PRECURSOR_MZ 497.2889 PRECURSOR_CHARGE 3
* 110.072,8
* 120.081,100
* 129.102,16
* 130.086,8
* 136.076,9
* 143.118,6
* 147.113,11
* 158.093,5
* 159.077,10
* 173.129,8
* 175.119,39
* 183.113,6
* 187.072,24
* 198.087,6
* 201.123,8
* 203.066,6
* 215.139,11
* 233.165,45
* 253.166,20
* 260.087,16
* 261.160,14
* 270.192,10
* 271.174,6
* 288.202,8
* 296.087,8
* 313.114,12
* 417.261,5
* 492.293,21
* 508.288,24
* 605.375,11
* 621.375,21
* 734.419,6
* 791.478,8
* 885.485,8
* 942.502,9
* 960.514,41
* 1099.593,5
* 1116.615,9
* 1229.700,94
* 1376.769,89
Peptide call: LFLRPEELGFLR
Est. probability: 0.99
Competing matches: none
Calculated monoisotopic mass: 1488.8453 Da
Precursor error: -0.3 ppm
Bond coverage: 9 of 11
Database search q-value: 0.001
Peak annotations: 120.081: immonium F | 158.093: y1-17 | 175.119: y1 | 233.165: a2 | 261.160: b2 | 270.192: y2-18 | 271.174: y2-17 | 288.202: y2 | 417.261: y3-18 | 492.293: y4 | 605.375: y5 | 734.419: y6 | 885.485: b7 | 942.502: y8-18 | 960.514: y8 | 1099.593: y9-17 | 1116.615: y9 | 1229.700: y10 | 1376.769: y11

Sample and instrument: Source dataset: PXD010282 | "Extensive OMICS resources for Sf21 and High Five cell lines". Organisms in this study: Spodoptera frugiperda and Trichoplusia ni. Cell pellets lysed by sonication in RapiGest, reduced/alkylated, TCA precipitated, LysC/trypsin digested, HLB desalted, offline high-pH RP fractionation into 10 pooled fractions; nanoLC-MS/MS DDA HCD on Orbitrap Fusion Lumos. Sample details: strain: Sf21; material: cells; extract: tryptic peptides, high pH reversed-phase prefractionated; method: MaxQuant Andromeda peak list, HCD FTMS. The digest was prepared with trypsin. Fragment peaks have been charge-reduced to 1+ wherever their charge could be determined.